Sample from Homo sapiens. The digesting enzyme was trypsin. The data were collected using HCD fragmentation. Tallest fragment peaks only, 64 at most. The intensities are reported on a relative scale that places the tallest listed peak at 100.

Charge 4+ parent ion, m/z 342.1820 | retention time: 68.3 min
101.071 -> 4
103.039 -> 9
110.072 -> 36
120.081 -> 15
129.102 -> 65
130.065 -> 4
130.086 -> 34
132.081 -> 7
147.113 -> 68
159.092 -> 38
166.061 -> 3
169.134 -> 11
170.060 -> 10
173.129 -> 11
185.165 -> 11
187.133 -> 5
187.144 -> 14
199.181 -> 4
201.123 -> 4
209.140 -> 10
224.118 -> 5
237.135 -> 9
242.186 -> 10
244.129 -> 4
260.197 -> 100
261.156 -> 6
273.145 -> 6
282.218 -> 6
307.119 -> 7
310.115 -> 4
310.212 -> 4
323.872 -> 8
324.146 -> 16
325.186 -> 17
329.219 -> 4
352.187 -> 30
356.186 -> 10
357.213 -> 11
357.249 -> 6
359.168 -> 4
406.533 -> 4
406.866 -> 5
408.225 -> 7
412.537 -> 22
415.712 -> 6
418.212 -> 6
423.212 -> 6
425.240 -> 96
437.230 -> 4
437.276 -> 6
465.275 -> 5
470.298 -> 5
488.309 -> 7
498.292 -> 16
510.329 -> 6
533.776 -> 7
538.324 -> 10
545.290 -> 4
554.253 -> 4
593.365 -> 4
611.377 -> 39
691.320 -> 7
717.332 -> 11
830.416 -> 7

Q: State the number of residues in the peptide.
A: The peptide is 11 residues long.

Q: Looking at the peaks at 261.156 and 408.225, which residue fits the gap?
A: A difference of 147.069 is observed; it matches phenylalanine (F), residue mass 147.068.

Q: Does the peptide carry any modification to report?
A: No modification to report.

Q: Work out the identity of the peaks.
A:
Imm-H 110.072
Imm-F 120.081
y1-H2O 129.102
y1-NH3 130.086
y1 147.113
Imm-W 159.092
y2-NH3 244.129
y2 261.156
y4^2+ 273.145
GDH internal 310.115
y9^3+ 356.186
y6^2+ 359.168
y3 408.225
y7^2+ 415.712
y10^3+ 418.212
WHV internal 423.212
b3 437.230
y9^2+ 533.776
y6 717.332
y7 830.416

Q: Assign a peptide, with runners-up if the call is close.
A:
- IWHVIGDHFNK - confident, 99%

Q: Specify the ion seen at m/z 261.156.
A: The signal at m/z 261.156 is annotated y2: the last 2 residues (NK), charge 1+.